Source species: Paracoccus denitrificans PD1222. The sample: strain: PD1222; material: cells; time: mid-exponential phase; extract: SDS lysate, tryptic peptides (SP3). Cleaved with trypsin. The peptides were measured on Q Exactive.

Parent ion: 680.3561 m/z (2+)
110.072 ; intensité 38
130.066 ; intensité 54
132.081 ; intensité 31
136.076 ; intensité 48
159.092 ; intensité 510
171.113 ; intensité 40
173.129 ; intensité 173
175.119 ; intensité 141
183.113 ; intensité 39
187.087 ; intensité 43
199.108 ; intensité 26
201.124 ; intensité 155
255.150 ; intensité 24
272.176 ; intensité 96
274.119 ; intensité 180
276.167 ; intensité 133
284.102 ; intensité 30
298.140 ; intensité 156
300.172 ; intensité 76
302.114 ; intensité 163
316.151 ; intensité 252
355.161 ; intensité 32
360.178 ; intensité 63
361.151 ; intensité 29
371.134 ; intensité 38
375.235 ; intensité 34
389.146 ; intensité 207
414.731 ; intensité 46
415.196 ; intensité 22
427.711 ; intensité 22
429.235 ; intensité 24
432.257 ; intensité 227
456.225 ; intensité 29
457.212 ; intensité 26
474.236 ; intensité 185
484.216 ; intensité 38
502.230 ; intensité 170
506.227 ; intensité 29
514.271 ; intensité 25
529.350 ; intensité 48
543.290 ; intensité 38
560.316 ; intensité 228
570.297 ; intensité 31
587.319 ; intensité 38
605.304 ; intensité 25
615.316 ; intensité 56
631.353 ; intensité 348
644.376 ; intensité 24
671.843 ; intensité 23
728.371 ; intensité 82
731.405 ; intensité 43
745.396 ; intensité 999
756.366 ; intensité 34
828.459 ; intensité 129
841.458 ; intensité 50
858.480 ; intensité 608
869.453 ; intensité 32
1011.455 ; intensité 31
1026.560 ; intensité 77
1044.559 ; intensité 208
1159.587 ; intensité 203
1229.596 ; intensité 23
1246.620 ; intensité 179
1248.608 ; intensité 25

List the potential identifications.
{"ISDWLNAQGVTR": 0.99}

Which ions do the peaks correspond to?
745.396 = y7 | 858.480 = y8 | 159.092 = immonium W | 631.353 = y6 | 316.151 = b3 | 560.316 = y5 | 432.257 = y4 | 1044.559 = y9 | 389.146 = int(SDW) | 1159.587 = y10 | 474.236 = a4 | 274.119 = int(DW-28) | 1246.620 = y11 | 173.129 = a2 | 502.230 = b4 | 302.114 = int(DW) | 298.140 = b3-18 | 201.124 = b2 | 175.119 = y1 | 276.167 = y2 | 272.176 = int(WL-28) | 728.371 = y7-17 | 300.172 = int(WL) | 615.316 = b5 | 841.458 = y8-17 | 183.113 = b2-18 | 371.134 = int(SDW-18) | 484.216 = b4-18 | 543.290 = y5-17 | 587.319 = a5 | 375.235 = y3 | 514.271 = y9-17^2 | 1229.596 = y11-17 | 671.843 = prec-17^2 | 415.196 = int(DWL)

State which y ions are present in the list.
y1, y2, y3, y4, y5, y6, y7, y8, y9, y10 and y11.

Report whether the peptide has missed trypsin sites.
There are none.

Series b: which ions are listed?
b2, b3, b4 and b5.

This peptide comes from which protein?
Uncharacterized 22.9 kDa protein in nqo2 3'region (P29908), residues 147 to 158.